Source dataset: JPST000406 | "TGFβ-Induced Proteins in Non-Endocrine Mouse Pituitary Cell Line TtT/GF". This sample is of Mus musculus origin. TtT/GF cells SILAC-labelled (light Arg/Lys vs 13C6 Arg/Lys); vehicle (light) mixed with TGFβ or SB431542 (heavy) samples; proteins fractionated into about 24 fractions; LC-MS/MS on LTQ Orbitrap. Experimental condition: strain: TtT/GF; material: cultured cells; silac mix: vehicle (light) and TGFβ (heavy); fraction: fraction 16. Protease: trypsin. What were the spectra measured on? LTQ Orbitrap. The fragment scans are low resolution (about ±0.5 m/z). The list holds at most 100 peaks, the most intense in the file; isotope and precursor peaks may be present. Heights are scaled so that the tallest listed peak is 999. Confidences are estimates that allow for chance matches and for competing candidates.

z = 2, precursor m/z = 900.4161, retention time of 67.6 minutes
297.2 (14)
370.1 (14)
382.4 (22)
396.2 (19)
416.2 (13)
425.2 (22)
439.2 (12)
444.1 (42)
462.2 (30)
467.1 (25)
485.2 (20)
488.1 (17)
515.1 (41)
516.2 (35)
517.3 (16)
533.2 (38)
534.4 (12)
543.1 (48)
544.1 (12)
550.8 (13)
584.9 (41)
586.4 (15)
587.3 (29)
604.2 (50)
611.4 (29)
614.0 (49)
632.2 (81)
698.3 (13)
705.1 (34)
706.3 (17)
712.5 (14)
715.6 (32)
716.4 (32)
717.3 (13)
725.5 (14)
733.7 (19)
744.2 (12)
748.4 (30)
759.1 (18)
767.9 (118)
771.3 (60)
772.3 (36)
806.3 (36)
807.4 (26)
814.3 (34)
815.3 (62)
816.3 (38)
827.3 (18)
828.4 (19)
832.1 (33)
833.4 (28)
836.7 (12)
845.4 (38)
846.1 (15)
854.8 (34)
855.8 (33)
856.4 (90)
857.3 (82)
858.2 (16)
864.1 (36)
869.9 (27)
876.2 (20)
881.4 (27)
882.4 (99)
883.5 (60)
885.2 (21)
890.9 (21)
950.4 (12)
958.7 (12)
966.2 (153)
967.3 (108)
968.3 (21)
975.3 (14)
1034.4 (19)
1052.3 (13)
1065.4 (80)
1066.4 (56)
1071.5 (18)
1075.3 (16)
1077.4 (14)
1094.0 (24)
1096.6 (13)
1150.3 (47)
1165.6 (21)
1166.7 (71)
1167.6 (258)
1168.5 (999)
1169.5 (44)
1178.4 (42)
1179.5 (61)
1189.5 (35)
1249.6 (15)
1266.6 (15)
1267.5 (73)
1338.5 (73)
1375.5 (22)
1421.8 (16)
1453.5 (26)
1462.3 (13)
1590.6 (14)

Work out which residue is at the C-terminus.
It is lysine (K).

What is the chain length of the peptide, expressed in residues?
Residue count: 17.

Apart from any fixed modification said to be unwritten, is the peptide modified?
Yes, the peptide has carbamidomethylation on C9 and a heavy SILAC label on K17.

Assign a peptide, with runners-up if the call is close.
AGAFDAVPC[Carbamidomethyl]YHWSAGGK[Label:13C(6)], 99%

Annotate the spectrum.
425.2 y5; 444.1 b5-H2O; 462.2 b5; 515.1 b6-H2O; 533.2 b6; 534.4 b6 iso1; 584.9 y10++; 604.2 a7; 611.4 y6; 632.2 b7; 748.4 y7; 1168.5 y10; 1169.5 y10 iso1; 1189.5 b11; 1267.5 y11; 1338.5 y12; 1375.5 b12; 1453.5 y13

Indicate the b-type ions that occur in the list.
b5, b6, b7, b11 and b12.